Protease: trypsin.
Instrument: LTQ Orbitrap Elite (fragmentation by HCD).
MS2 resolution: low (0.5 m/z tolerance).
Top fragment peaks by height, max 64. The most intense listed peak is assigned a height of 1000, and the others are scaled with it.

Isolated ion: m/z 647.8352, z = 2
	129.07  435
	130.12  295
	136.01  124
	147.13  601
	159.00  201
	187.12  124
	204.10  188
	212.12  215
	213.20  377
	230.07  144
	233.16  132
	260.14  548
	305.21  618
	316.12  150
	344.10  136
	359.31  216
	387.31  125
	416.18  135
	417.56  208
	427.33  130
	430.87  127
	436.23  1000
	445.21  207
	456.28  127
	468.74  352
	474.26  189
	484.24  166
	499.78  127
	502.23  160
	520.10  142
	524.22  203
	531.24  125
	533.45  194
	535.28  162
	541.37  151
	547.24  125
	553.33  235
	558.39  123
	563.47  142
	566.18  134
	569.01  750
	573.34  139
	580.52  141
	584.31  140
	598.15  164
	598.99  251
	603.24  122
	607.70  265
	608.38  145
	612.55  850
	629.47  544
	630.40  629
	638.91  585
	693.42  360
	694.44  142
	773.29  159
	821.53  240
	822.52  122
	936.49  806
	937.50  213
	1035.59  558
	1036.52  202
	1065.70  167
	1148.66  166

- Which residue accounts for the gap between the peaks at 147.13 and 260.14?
  The residue matching the gap of 113.01 is leucine or isoleucine (L/I), residue mass 113.08.

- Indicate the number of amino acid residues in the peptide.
  Its length is 12 residues.

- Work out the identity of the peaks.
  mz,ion
147.13,y1
260.14,y2
359.31,y3
693.42,y6
821.53,y7
1065.70,y9
533.45,y9^2+
569.01,y10^2+
612.55,y11^2+
159.00,b2
230.07,b3
474.26,b5
773.29,b8
387.31,b8^2+
1035.59,b10
1148.66,b11
129.07,y1-H2O
212.12,b3-H2O
456.28,b5-H2O
584.31,b6-H2O
468.74,y8^2+ or b9^2+
936.49,y8 or b9
638.91,precursor-H2O^2+
136.01,immonium Y
694.44,y6 13C
822.52,y7 13C
1036.52,b10 13C

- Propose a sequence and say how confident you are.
  ASAEDKGNYVIK - 99%

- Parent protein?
  SLH domain-containing protein (Ccel_3398, B8I1Q1, Ruminiclostridium cellulolyticum), residues 570 to 581.